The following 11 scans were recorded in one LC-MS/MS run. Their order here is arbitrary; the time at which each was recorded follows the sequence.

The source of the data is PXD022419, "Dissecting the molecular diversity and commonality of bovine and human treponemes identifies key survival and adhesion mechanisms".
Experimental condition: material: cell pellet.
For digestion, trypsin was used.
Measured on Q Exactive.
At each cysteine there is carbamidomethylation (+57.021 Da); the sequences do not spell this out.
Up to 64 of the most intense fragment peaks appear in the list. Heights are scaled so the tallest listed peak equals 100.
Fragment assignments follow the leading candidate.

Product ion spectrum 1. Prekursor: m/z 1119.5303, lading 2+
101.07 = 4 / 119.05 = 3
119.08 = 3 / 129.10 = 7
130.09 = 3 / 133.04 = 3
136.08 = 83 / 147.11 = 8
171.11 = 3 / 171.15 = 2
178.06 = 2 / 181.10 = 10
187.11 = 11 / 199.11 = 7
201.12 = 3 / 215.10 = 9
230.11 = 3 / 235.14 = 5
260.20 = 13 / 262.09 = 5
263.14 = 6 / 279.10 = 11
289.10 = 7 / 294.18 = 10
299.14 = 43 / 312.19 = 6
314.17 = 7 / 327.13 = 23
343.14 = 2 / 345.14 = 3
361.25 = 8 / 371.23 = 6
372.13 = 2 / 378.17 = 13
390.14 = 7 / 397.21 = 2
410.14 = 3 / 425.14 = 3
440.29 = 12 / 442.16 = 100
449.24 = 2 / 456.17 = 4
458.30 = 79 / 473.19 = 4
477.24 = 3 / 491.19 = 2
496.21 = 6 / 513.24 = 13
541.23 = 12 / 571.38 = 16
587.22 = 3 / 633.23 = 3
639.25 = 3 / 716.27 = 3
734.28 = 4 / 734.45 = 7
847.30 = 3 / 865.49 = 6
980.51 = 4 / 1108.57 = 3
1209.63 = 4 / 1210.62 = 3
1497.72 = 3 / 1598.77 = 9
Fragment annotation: 147.11 (y1 +K), 260.20 (y2 +L), 361.25 (y3 +T), 458.30 (y4 +P), 571.38 (y5 +L), 734.45 (y6 +Y), 865.49 (y7 +M), 980.51 (y8 +D), 1108.57 (y9 +Q), 1209.63 (y10 +T), 1497.72 (y12 +CQ), 1598.77 (y13 +T), 327.13 (b2 +YY), 442.16 (b3 +D), 541.23 (b4 +V), 129.10 (y1-H2O), 130.09 (y1-NH3), 440.29 (y4-H2O), 299.14 (a2), 513.24 (a4), 171.11 (int PT-CO), 181.10 (int PT-H2O), 187.11 (int DV-CO), 199.11 (int PT), 201.12 (int VT), 215.10 (int DV), 230.11 (int QT), 262.09 (int TC), 279.10 (int YD), 289.10 (int CQ), 294.18 (int LPT-H2O), 312.19 (int LPT), 314.17 (int DVV), 345.14 (int TQD), 372.13 (int TCQ-H2O), 378.17 (int YDV), 390.14 (int TCQ), 410.14 (int DMY), 477.24 (int YDVV), 491.19 (int TCQT), 101.07 (Imm-Q), 133.04 (Imm-C(cam)), 136.08 (Imm-Y)
Suggested sequence: YYDVVTCQTQDMYLPTLK, almost certain, 99%
tR = 63.4 min

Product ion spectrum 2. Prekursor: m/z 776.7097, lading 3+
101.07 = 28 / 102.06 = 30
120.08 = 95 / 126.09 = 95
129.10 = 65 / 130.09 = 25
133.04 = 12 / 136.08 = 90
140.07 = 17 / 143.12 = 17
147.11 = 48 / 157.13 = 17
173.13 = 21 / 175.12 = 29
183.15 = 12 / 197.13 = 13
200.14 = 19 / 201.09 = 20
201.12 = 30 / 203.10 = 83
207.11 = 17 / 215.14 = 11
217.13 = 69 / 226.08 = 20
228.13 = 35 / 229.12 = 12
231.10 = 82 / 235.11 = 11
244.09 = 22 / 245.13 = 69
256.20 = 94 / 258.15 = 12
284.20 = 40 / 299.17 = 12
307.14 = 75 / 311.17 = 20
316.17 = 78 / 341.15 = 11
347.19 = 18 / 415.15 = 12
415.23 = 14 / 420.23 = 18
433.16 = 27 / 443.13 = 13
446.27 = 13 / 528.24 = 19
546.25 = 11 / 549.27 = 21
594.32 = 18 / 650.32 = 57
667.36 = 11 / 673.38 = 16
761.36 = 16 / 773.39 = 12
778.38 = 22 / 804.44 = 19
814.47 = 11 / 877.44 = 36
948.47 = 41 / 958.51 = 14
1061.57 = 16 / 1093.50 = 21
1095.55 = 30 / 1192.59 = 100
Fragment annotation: 147.11 (y1 +K), 307.14 (y2 +C), 420.23 (y3 +L), 549.27 (y4 +E), 650.32 (y5 +T), 778.38 (y6 +Q), 877.44 (y7 +V), 948.47 (y8 +A), 1095.55 (y9 +F), 1192.59 (y10 +P), 231.10 (b2 +TE), 433.16 (b4 +SD), 546.25 (b5 +I), 129.10 (y1-H2O), 130.09 (y1-NH3), 761.36 (y6-NH3), 415.15 (b4-H2O), 528.24 (b5-H2O), 203.10 (a2), 200.14 (int NL-CO), 201.09 (int AE), 201.12 (int DI-CO), 207.11 (int YA-CO), 217.13 (int PF-CO), 226.08 (int EN-H2O), 228.13 (int NL), 229.12 (int DI), 235.11 (int YA), 244.09 (int EN), 245.13 (int PF), 299.17 (int AVQ), 316.17 (int PFA), 415.23 (int PFAV), 101.07 (Imm-Q), 102.06 (Imm-E), 120.08 (Imm-F), 133.04 (Imm-C(cam)), 136.08 (Imm-Y)
Suggested sequence: TESDIYAENLPFAVQTELCK, almost certain, 99%
tR = 67.6 min

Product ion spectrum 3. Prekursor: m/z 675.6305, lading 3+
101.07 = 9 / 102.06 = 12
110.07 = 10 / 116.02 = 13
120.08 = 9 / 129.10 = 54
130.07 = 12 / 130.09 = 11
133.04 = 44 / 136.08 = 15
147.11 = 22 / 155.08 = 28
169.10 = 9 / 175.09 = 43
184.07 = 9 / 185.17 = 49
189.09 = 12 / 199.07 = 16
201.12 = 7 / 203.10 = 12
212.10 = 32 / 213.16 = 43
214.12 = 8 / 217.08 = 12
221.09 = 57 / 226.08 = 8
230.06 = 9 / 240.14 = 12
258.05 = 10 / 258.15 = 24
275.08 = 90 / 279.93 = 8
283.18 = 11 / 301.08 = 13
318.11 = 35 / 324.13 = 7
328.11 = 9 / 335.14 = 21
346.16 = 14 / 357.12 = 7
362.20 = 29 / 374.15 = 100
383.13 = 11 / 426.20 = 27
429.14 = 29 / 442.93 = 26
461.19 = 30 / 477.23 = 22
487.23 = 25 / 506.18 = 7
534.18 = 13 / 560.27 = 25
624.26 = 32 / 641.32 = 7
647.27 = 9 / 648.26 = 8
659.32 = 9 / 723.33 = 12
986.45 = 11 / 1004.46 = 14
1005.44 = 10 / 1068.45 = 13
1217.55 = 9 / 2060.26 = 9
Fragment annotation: 147.11 (y1 +K), 362.20 (y3 +SQ), 477.23 (y4 +D), 624.26 (y5 +M(ox)), 723.33 (y6 +V), 1068.45 (y9 +DTE), 275.08 (b2 +CN), 374.15 (b3 +V), 487.23 (b4 +I), 647.27 (b5 +C), 129.10 (y1-H2O), 130.09 (y1-NH3), 258.15 (y2-NH3), 560.27 (y5-CH4SO), 258.05 (b2-NH3), 357.12 (b3-NH3), 133.04 (a1), 346.16 (a3), 212.10 (int PGG), 214.12 (int GGV), 426.20 (int PGGVD), 101.07 (Imm-Q), 102.06 (Imm-E)
Suggested sequence: CNVICPGGVDTEVM(ox)DSQK, almost certain, 99%
tR = 41.0 min

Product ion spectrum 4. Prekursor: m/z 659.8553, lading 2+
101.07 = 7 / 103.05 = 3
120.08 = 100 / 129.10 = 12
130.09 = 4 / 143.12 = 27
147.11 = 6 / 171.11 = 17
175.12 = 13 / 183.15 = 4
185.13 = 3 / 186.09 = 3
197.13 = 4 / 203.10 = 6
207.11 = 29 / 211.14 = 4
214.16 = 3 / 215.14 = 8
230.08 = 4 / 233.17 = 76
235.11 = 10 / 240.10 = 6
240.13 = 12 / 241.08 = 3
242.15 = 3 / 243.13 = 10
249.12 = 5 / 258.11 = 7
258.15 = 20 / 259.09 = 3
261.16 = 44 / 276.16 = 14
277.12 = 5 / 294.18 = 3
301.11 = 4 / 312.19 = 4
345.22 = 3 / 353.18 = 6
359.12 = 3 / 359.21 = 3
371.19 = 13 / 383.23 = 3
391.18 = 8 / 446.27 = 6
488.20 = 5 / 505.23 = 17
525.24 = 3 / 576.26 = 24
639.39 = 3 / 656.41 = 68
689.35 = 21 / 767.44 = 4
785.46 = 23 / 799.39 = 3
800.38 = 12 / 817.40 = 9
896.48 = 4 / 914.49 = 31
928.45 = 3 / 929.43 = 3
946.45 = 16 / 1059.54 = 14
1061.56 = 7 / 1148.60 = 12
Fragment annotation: 175.12 (y1 +R), 345.22 (y3 +AV), 446.27 (y4 +T), 656.41 (y6 +PL), 785.46 (y7 +E), 914.49 (y8 +E), 1061.56 (y9 +F), 1148.60 (y10 +S), 171.11 (b2 +GL), 258.15 (b3 +S), 639.39 (y6-NH3), 767.44 (y7-H2O), 896.48 (y8-H2O), 240.13 (b3-H2O), 143.12 (a2), 183.15 (int PL-CO), 197.13 (int LT-H2O), 207.11 (int SF-CO), 211.14 (int PL), 215.14 (int LT), 235.11 (int SF), 241.08 (int EE-H2O), 249.12 (int FE-CO), 259.09 (int EE), 277.12 (int FE), 294.18 (int PLT-H2O), 312.19 (int PLT), 383.23 (int PLTA), 120.08 (Imm-F)
Suggested sequence: GLSFEEPLTAVR, almost certain, 99%
Another precursor seems to contribute: LFLEQLANDEK [z=2] - 147.11 (y1), 261.16 (b2), 276.16 (y2), 391.18 (y3), 505.23 (y4), 576.26 (y5), 689.35 (y6), 817.40 (y7), 946.45 (y8), 1059.54 (y9)
tR = 55.9 min

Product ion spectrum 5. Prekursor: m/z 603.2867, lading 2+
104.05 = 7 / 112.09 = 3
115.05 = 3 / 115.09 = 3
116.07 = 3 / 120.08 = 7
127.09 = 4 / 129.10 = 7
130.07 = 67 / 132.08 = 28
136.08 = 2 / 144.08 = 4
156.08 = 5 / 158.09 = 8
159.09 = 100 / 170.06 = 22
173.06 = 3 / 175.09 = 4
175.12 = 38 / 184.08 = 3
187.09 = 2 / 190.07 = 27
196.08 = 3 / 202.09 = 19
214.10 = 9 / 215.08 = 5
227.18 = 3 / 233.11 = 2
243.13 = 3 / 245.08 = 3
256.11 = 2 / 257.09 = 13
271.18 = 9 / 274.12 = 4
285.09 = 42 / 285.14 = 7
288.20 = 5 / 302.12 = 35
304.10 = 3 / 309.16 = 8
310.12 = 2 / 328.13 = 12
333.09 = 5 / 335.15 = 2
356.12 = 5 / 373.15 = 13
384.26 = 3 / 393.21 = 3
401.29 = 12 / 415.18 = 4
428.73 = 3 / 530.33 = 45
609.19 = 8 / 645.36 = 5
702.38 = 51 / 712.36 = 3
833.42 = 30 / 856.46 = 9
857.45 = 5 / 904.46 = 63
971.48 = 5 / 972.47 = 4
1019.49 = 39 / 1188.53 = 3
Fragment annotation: 175.12 (y1 +R), 288.20 (y2 +L), 401.29 (y3 +L), 530.33 (y4 +E), 645.36 (y5 +D), 702.38 (y6 +G), 833.42 (y7 +M), 904.46 (y8 +A), 1019.49 (y9 +D), 302.12 (b2 +WD), 373.15 (b3 +A), 158.09 (y1-NH3), 271.18 (y2-NH3), 384.26 (y3-NH3), 274.12 (a2), 173.06 (int GD), 227.18 (int LL), 243.13 (int EL), 245.08 (int DE), 304.10 (int MGD), 415.18 (int GDEL), 104.05 (Imm-M), 112.09 (Imm-R-NH3), 159.09 (Imm-W)
Suggested sequence: WDAMGDELLR, almost certain, 99%
tR = 56.8 min

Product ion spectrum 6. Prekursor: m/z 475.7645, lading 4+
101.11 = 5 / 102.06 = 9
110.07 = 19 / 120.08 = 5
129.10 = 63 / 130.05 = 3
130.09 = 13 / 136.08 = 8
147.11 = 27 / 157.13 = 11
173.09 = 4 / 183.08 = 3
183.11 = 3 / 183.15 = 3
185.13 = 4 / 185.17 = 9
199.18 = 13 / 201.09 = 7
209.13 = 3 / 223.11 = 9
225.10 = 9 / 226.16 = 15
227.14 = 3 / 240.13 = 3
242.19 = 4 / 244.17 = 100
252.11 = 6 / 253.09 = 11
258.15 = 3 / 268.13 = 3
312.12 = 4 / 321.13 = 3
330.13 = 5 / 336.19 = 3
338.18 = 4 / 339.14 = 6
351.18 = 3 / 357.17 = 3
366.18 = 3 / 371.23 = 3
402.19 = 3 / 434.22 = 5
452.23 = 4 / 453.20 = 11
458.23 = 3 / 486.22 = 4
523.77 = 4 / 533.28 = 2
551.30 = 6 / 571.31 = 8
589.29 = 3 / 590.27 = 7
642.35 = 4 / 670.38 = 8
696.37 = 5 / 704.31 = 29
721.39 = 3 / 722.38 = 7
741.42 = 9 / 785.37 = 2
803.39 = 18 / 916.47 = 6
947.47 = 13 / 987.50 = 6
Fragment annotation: 147.11 (y1 +K), 244.17 (y2 +P), 696.37 (y6), 947.47 (y9 +GGH), 523.77 (y10^2 +V), 242.19 (b2 +LK), 371.23 (b3 +E), 571.31 (b5 +AE), 670.38 (b6 +V), 741.42 (b7 +A), 129.10 (y1-H2O), 130.09 (y1-NH3), 226.16 (y2-H2O), 227.14 (y2-NH3), 252.11 (int GGH), 312.12 (int EAE-H2O), 330.13 (int EAE), 338.18 (int HSI), 339.14 (int GGHS), 351.18 (int VGGH), 366.18 (int IHD), 458.23 (int KEAE), 101.11 (Imm-K), 102.06 (Imm-E), 110.07 (Imm-H)
Suggested sequence: LKEAEVALVGGHSIHDPK, almost certain, 99%
tR = 33.5 min

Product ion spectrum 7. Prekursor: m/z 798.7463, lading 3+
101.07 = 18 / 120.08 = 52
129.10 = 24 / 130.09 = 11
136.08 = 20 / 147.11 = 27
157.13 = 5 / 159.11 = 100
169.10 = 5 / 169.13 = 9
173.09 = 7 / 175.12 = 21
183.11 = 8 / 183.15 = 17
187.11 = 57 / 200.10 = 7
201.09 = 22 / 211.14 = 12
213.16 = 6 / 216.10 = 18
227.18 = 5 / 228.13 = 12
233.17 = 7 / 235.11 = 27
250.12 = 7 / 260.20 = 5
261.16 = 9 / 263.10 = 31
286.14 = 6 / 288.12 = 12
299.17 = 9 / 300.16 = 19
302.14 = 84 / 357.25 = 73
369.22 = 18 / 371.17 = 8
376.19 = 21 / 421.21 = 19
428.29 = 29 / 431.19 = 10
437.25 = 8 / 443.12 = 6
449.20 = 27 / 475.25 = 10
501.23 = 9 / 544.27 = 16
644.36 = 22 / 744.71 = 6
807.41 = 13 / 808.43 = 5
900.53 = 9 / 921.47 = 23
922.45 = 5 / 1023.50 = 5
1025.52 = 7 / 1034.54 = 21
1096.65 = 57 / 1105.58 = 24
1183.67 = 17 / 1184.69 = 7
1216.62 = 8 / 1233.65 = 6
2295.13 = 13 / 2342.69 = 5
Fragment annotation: 147.11 (y1 +K), 260.20 (y2 +L), 357.25 (y3 +P), 428.29 (y4 +A), 644.36 (y6 +SE), 807.41 (y7 +Y), 921.47 (y8 +N), 1034.54 (y9 +L), 1105.58 (y10 +A), 1233.65 (y11 +Q), 187.11 (b2 +SV), 302.14 (b3 +D), 449.20 (b4 +F), 129.10 (y1-H2O), 130.09 (y1-NH3), 1216.62 (y11-NH3), 169.10 (b2-H2O), 431.19 (b4-H2O), 544.27 (b5-H2O), 159.11 (a2), 421.21 (a4), 173.09 (int EA-CO), 183.15 (int PL-CO), 200.10 (int QA), 201.09 (int EA), 211.14 (int PL), 213.16 (int IV), 216.10 (int NT), 228.13 (int VQ), 233.17 (int FI-CO), 235.11 (int DF-CO), 261.16 (int FI), 263.10 (int DF), 288.12 (int SEA), 299.17 (int VQA), 376.19 (int DFI), 475.25 (int VDFI), 101.07 (Imm-Q), 120.08 (Imm-F), 136.08 (Imm-Y)
Suggested sequence: SVDFIVANTDVQALNYSEAPLK, almost certain, 99%
tR = 67.3 min

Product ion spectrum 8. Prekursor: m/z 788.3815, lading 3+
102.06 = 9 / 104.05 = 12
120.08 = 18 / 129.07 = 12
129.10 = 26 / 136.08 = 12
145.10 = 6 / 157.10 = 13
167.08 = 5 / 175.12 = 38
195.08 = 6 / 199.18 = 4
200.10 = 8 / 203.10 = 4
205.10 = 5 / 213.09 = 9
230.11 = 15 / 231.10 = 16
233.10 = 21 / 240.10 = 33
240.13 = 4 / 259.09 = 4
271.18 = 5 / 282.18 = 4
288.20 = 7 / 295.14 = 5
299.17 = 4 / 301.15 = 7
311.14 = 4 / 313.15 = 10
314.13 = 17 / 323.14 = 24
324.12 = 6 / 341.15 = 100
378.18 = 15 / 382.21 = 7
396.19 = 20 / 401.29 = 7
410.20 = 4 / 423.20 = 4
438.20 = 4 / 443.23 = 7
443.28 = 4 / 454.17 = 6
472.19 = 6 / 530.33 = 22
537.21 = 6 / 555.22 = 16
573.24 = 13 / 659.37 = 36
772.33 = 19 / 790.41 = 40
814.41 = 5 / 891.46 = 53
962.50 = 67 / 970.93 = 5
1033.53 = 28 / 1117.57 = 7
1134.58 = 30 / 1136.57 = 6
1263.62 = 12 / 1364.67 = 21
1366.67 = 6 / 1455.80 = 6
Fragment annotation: 175.12 (y1 +R), 288.20 (y2 +I), 401.29 (y3 +I), 530.33 (y4 +E), 659.37 (y5 +E), 790.41 (y6 +M), 891.46 (y7 +T), 962.50 (y8 +A), 1033.53 (y9 +A), 1134.58 (y10 +T), 1263.62 (y11 +E), 1364.67 (y12 +T), 240.10 (b2 +(pyro)-QQ), 341.15 (b3 +T), 472.19 (b4 +M), 573.24 (b5 +T), 772.33 (b7 +QA), 271.18 (y2-NH3), 1117.57 (y10-NH3), 323.14 (b3-H2O), 324.12 (b3-NH3), 454.17 (b4-H2O), 555.22 (b5-H2O), 313.15 (a3), 129.07 (int AG), 129.10 (int GV-CO), 157.10 (int GV), 200.10 (int QA), 203.10 (int TE-CO), 205.10 (int TM-CO), 213.09 (int TE-H2O), 230.11 (int QT), 231.10 (int TE), 233.10 (int TM), 259.09 (int EE), 299.17 (int AAGV), 301.15 (int TQA), 102.06 (Imm-E), 104.05 (Imm-M)
Suggested sequence: (pyro)-QQTMTQAAGVTETAATMEEIIR, almost certain, 99%
tR = 76.5 min

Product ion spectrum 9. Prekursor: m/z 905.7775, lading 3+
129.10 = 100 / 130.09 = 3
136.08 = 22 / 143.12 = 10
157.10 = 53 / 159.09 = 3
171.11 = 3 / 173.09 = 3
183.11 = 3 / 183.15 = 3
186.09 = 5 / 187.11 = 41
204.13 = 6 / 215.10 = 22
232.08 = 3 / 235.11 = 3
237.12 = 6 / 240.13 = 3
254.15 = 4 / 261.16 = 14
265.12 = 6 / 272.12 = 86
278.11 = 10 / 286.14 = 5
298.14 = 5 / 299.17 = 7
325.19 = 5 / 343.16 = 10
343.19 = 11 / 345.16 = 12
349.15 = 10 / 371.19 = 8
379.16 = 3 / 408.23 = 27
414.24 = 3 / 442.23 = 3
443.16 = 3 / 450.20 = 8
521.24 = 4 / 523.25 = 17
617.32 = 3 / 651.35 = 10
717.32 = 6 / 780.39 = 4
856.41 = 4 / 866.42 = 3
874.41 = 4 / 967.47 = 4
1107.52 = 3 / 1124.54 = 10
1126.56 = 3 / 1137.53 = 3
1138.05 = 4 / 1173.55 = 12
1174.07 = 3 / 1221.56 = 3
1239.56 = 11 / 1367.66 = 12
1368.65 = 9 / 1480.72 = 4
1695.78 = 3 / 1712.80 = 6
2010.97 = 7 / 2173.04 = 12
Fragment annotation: 204.13 (y2 +GK), 261.16 (y3 +G), 408.23 (y4 +F), 523.25 (y5 +D), 651.35 (y6 +K), 780.39 (y7 +E), 1124.54 (y10 +GTW), 1239.56 (y11 +D), 1367.66 (y12 +K), 856.41 (y15^2 +CAI), 2173.04 (y19), 157.10 (b2 +GV), 272.12 (b3 +D), 371.19 (b4 +V), 442.23 (b5 +A), 130.09 (y1-NH3), 187.11 (y2-NH3), 1107.52 (y10-NH3), 1221.56 (y11-H2O), 866.42 (b17-H2O^2), 129.10 (a2), 414.24 (a5), 143.12 (int VA-CO), 171.11 (int VA), 173.09 (int AT), 186.09 (int NA), 215.10 (int VD), 232.08 (int CA), 237.12 (int TY-CO), 265.12 (int TY), 278.11 (int YN), 286.14 (int DVA), 299.17 (int NAL), 345.16 (int ALC), 349.15 (int YNA), 379.16 (int TYN), 450.20 (int ATYN), 136.08 (Imm-Y), 159.09 (Imm-W)
Suggested sequence: GVDVATYNALCAIKDGTWEKDFGGK, almost certain, 99%
tR = 64.2 min

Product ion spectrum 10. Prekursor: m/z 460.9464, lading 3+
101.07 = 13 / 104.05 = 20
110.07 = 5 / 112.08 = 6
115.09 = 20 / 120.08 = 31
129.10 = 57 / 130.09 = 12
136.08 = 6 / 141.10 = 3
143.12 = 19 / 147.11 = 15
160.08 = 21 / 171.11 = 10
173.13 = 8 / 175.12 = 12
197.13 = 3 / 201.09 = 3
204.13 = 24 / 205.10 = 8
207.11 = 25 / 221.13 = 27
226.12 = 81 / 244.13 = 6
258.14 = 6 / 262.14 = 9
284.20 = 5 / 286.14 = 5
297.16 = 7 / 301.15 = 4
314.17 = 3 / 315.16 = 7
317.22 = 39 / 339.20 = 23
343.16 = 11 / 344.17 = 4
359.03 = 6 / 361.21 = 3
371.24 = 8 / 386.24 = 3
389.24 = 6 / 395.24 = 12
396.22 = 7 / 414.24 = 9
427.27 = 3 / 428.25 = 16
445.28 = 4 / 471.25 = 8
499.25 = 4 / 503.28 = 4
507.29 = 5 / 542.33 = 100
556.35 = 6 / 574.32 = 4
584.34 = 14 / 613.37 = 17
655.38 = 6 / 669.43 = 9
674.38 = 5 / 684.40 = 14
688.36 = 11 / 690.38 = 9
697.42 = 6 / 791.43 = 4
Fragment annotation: 147.11 (y1 +K), 204.13 (y2 +G), 317.22 (y3 +I), 445.28 (y4 +Q), 542.33 (y5 +P), 613.37 (y6 +A), 684.40 (y7 +A), 414.24 (b4), 584.34 (b6 +IG), 697.42 (b7 +L), 129.10 (y1-H2O), 130.09 (y1-NH3), 427.27 (y4-H2O), 428.25 (y4-NH3), 339.20 (b3-H2O), 396.22 (b4-H2O), 386.24 (a4), 556.35 (a6), 669.43 (a7), 284.20 (int IGL), 286.14 (int DGI), 297.16 (int APQ), 301.15 (int KDG), 343.16 (int DGIG), 101.07 (Imm-Q)
Suggested sequence: IKDGIGLAAPQIGK, almost certain, 99%
tR = 41.0 min

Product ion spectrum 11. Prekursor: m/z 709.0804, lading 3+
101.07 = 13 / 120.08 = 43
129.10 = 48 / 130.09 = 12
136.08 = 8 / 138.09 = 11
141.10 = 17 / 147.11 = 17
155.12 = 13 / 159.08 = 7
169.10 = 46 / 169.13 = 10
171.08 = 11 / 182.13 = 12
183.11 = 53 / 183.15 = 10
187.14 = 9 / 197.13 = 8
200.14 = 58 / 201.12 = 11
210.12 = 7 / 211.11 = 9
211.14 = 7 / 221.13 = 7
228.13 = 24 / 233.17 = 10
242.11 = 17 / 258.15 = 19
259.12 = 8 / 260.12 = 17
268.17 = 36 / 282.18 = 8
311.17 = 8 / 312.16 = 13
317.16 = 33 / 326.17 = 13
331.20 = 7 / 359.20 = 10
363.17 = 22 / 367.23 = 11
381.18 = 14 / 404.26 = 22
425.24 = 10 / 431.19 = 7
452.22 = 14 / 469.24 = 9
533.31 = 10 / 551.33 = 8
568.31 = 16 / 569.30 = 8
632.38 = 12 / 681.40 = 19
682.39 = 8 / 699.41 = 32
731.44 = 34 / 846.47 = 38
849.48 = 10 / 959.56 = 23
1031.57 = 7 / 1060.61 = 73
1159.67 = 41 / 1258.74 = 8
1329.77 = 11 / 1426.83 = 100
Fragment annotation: 147.11 (y1 +K), 404.26 (y3 +TR), 533.31 (y4 +E), 632.38 (y5 +V), 731.44 (y6 +V), 846.47 (y7 +D), 959.56 (y8 +L), 1060.61 (y9 +T), 1159.67 (y10 +V), 1258.74 (y11 +V), 1329.77 (y12 +A), 1426.83 (y13 +P), 228.13 (b2 +QV), 699.41 (b7), 129.10 (y1-H2O), 130.09 (y1-NH3), 210.12 (b2-H2O), 211.11 (b2-NH3), 311.17 (b3-H2O), 312.16 (b3-NH3), 469.24 (b5-H2O), 568.31 (b6-H2O), 681.40 (b7-H2O), 682.39 (b7-NH3), 849.48 (b9-H2O), 101.07 (a1), 200.14 (a2), 141.10 (int PA-CO), 159.08 (int SA), 169.10 (int PA), 183.11 (int VT-H2O), 183.15 (int LP-CO), 201.12 (int VT), 211.14 (int LP), 242.11 (int TSA-H2O), 258.15 (int SAV), 260.12 (int TSA), 268.17 (int PAV), 282.18 (int LPA), 359.20 (int VTSA), 367.23 (int PAVV)
Suggested sequence: QVTSAVLPAVVTLDVVETRK, almost certain, 99%
tR = 62.2 min